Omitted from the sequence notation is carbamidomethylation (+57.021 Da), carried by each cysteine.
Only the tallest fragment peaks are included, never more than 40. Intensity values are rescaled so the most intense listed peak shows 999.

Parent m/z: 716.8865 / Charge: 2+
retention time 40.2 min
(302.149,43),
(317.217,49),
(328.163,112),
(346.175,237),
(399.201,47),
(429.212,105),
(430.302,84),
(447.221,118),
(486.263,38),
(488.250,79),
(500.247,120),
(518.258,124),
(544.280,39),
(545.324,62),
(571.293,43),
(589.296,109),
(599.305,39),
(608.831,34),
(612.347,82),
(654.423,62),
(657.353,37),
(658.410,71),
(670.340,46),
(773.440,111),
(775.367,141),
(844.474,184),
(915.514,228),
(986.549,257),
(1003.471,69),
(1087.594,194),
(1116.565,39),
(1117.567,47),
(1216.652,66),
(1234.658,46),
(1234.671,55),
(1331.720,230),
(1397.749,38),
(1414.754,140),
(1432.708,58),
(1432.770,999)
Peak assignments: 317.22 is y3 | 328.16 is b3-H2O | 346.18 is b3 | 429.21 is b4-H2O | 430.30 is y4 | 447.22 is b4 | 488.25 is int(PFTAA) | 500.25 is b5-H2O | 518.26 is b5 | 545.32 is y5 | 571.29 is b6-H2O | 589.30 is b6 | 608.83 is y12-H2O^2 | 657.35 is y13-H2O^2 | 658.41 is y6 | 773.44 is y7 | 775.37 is b8 | 844.47 is y8 | 915.51 is y9 | 986.55 is y10 | 1003.47 is b10 | 1087.59 is y11 | 1116.57 is b11 | 1117.57 is b11 13C | 1216.65 is y12-H2O | 1234.67 is y12 | 1331.72 is y13 | 1432.77 is precursor
Possible peptides:
1) TPFTAAADIDLAVK 0.99
Chemical formula: C65H105N15O21
Theoretical neutral mass: 1431.7609 Da
Mass error: -1.7 ppm
Cleavages seen: 11 of 13
Measured neutral mass: 1431.758 Da
Order not shown by the fragments: A12-K14

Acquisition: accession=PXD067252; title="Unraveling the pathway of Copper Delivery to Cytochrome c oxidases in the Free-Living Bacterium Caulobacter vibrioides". In terms of species, the sample is from Caulobacter vibrioides NA1000. Enzymatic digestion was performed using trypsin. Recorded on timsTOF Pro.